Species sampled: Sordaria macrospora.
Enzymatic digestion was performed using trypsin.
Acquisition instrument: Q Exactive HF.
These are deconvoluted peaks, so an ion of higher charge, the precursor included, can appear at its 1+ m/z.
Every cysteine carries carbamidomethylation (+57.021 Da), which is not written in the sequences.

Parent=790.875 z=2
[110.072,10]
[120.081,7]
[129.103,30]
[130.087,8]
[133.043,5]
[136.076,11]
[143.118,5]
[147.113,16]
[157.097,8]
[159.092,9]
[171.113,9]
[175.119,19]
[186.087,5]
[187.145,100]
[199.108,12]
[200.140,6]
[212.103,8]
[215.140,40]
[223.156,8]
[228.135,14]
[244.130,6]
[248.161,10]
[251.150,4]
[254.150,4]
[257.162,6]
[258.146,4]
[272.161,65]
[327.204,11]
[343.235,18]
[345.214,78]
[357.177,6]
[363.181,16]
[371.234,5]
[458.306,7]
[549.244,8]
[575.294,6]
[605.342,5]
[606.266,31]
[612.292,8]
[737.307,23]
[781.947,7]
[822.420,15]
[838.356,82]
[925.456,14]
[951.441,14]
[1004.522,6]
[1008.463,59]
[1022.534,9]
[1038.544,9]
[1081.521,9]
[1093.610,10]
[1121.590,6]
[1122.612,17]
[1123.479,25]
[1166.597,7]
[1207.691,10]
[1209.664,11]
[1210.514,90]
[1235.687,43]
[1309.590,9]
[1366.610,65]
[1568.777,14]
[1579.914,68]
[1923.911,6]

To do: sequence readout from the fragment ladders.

Charge 2+ and m/z 790.875 put the neutral mass of the precursor at 1579.735 Da.

y ladder as read from the C-terminus, with water plus a proton (19.018) as the base:
y1 175.119: +156.101 = R
y3 363.181: +188.062 = a gap that could be G + M, or S + T
y(n) 549.244: +186.063 = a gap that could be W, or A + D, or E + G
y(n) 606.266: +57.022 = G
y(n) 737.307: +131.041 = M
y(n) 838.356: +101.049 = T
y(n) 951.441: +113.085 = L/I
y(n) 1008.463: +57.022 = G
y(n) 1123.479: +115.016 = D
y(n) 1210.514: +87.035 = S
y(n) 1309.590: +99.076 = V
y(n) 1366.610: +57.020 = G
Last y -> MH+ (whole peptide): 214.13 = a gap that could be L/I + T

b ions read from the N-terminal end; the starting point is a proton (1.007):
b2 215.140: +214.133 = a gap that could be L/I + T
b3 272.161: +57.021 = G

From these steps alone: <gap 214.133>GVSDGLTMG<gap 186.063><gap 188.062>R. Leu and Ile weigh the same, so both are written L.

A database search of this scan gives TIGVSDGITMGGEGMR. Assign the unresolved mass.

Gap 214.133 -> TI (214.132)
Gap 186.063 -> GE (186.064)
Gap 188.062 -> GM (188.062)
The peptide's calculated mass is 1579.733 Da.

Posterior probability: 0.99
Fragment matches: 175.12 (y1), 363.18 (y3), 549.24 (y5), 606.27 (y6), 737.31 (y7), 838.36 (y8), 951.44 (y9), 1008.46 (y10), 1123.48 (y11), 1210.51 (y12), 1309.59 (y13), 1366.61 (y14), 215.14 (b2), 272.16 (b3), 254.15 (b3-H2O), 187.15 (a2), 129.10 (GV-CO internal), 143.12 (IG-CO internal), 157.10 (GV internal), 171.11 (IG internal), 244.13 (GVS internal)